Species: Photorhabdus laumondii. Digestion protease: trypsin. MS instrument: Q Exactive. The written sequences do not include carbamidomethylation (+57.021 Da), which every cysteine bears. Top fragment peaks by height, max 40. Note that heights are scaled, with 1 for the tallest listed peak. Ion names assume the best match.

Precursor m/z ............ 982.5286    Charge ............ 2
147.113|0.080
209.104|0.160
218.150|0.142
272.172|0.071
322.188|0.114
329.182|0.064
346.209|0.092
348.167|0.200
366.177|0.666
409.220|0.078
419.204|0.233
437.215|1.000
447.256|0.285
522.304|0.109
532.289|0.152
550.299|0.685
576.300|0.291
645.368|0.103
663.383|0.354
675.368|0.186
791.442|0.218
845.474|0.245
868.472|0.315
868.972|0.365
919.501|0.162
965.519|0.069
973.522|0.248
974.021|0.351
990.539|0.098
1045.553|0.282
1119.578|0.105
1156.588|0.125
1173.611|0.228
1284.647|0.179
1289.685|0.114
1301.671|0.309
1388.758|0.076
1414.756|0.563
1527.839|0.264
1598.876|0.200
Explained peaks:
| m/z | ion |
|---|---|
| 437.215 | b4 |
| 550.299 | b5 |
| 366.177 | b3 |
| 1414.756 | y13 |
| 868.972 | y16++ 13C |
| 663.383 | b6 |
| 974.021 | prec-NH3++ |
| 868.472 | y16++ |
| 1301.671 | y12 |
| 576.300 | y5 |
| 447.256 | y4 |
| 1045.553 | y10 |
| 1527.839 | y14 |
| 973.522 | prec-H2O++ |
| 845.474 | y8 |
| 419.204 | b4-H2O |
| 1173.611 | y11 |
| 791.442 | b7 |
| 348.167 | b3-H2O |
| 1598.876 | y15 |
| 675.368 | y6 |
| 1284.647 | y12-NH3 |
| 919.501 | b8 |
| 209.104 | int HA |
| 532.289 | b5-H2O |
| 218.150 | y2 |
| 1156.588 | y11-NH3 |
| 322.188 | int HAI |
| 1289.685 | b12 |
| 522.304 | a5 |
| 1119.578 | b10 |
| 990.539 | b9 |
| 346.209 | y3 |
| 147.113 | y1 |
| 409.220 | a4 |
| 1388.758 | b13 |
| 329.182 | y3-NH3 |
Hits: {"EVHAILQQAEGLVETQAK": 0.99}
Modified residues: none
Chemical formula: C85H142N24O29
Calculated mass: 1963.0375 Da
Mass error: +2.6 ppm
Bonds covered: 15 of 17
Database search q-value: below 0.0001
Protein: RNA polymerase-associated protein RapA (rapA, Q7N8V1)
Position in protein: 885-902
Organism: Photorhabdus laumondii
Measured neutral mass: 1963.043 Da
Residues whose order the peaks leave open: E1-V2, G11-L12